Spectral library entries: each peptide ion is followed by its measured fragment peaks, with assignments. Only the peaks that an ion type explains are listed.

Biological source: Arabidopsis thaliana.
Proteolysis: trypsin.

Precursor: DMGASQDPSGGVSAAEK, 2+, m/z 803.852
147.112/25 y1
198.086/22 int. SQ-H2O
216.097/73 int. SQ
219.078/123 a2
244.092/37 int. QD
247.073/150 b2
258.143/30 y2-H2O
260.104/10 int. MGA
276.154/31 y2
304.094/323 b3
313.112/30 int. SQD-H2O
331.124/93 int. SQD
347.137/28 a4
347.191/56 y3
375.131/124 b4
398.200/28 int. PSGGV
402.159/25 int. ASQD
418.227/54 y4
444.153/35 b5-H2O
451.727/12 y10++
462.162/57 b5
485.231/21 int. PSGGVS
505.259/165 y5
604.327/24 y6
661.343/43 y7
687.238/14 b7-H2O
705.243/67 b7
718.368/86 y8
884.444/48 y10-H2O
902.451/1000 y10
1017.477/348 y11
1128.510/96 y12-NH3
1145.536/88 y12
1232.566/290 y13
1360.628/56 y15
Chance of being right: 0.99

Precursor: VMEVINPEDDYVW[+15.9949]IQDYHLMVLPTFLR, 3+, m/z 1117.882
175.118/41 y1
201.122/47 int. EV-CO
203.119/103 a2
229.116/38 int. EV
231.114/139 b2
261.088/58 int. ME
360.156/393 b3
431.230/74 a4
457.153/53 int. PEDD
459.224/189 b4
473.239/71 int. MEVI
572.309/54 b5
620.213/49 int. PEDDY
633.369/239 y5
686.352/48 b6
719.284/61 int. PEDDYV
746.450/152 y6
845.522/58 y7
965.498/274 y15-H2O++
974.503/101 y15++
976.557/106 y8
1024.035/55 y16++
1089.640/87 y9
1105.575/76 y17++
1163.072/64 y18++
1220.590/119 y19++
1226.700/72 y10
1285.107/56 y20++
1324.637/112 y21-H2O++
1333.639/1000 y21++
1381.647/99 y22-H2O++
1390.659/433 y22++
1504.797/73 y12
1632.848/153 y13
1948.012/178 y15
2047.074/49 y16
Chance of being right: 0.99